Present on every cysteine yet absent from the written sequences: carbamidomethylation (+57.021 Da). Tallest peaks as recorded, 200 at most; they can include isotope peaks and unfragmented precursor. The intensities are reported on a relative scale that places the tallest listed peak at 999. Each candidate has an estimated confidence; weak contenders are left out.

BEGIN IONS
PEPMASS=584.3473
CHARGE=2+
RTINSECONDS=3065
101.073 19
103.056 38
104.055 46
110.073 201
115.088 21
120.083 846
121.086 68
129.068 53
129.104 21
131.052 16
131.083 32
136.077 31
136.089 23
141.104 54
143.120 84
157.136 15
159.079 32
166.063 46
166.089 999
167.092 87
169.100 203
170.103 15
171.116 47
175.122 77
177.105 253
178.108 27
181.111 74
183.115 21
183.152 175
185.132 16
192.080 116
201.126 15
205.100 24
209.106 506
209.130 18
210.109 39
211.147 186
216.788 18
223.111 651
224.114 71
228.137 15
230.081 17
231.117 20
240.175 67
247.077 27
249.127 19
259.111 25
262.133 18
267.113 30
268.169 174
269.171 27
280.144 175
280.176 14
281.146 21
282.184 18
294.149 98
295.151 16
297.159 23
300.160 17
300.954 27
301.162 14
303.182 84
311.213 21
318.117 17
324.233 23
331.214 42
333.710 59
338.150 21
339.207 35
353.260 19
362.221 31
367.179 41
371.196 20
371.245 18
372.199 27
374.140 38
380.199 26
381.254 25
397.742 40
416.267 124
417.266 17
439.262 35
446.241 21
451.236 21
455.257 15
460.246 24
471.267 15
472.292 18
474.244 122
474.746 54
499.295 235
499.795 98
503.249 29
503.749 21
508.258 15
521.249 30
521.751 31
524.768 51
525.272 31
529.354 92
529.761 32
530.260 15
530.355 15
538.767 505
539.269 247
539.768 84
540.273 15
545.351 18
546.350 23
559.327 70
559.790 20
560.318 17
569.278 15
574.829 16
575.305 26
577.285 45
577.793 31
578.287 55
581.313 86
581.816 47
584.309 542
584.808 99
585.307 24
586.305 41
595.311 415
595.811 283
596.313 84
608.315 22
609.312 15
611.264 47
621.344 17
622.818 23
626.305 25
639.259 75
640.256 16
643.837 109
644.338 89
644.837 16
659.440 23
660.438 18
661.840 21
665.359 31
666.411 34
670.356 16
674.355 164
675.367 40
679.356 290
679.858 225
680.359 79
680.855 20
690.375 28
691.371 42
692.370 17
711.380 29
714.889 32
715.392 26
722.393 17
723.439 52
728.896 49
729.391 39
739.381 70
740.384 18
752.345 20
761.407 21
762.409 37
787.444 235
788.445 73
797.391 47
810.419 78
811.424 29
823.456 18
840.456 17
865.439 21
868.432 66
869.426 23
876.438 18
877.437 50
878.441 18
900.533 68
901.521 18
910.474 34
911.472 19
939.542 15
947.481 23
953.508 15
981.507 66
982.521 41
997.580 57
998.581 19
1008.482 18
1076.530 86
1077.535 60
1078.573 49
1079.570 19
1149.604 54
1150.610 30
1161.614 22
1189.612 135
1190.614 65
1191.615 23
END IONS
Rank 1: GLPLIDSTPVR (90%)
Modifications: none | Elemental formula: C52H90N14O16 | Calculated monoisotopic mass: 1166.6659 Da | Intensity explained: 11% | Bonds covered: 8 of 10 | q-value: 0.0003
Peak identities:
- a2, 143.120
- b2, 171.116
- y1, 175.122
- a3, 240.175
- b3, 268.169
- b3+i, 269.171
- a4, 353.260
- y3, 371.245
- b4, 381.254
- y4, 472.292
- y9(2+), 499.295
- y9(2+)+i, 499.795
- y5, 559.327
- y6, 674.355
- y7, 787.444
- y7+i, 788.445
- y8, 900.533
- y9, 997.580
- y9+i, 998.581

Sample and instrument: Sample conditions: material: bacterial cells; medium: meat simulation medium; time: exponential growth phase. Enzymatic digestion was performed using trypsin. The fragmentation method was HCD, and the measurements were made on Q Exactive HF-X.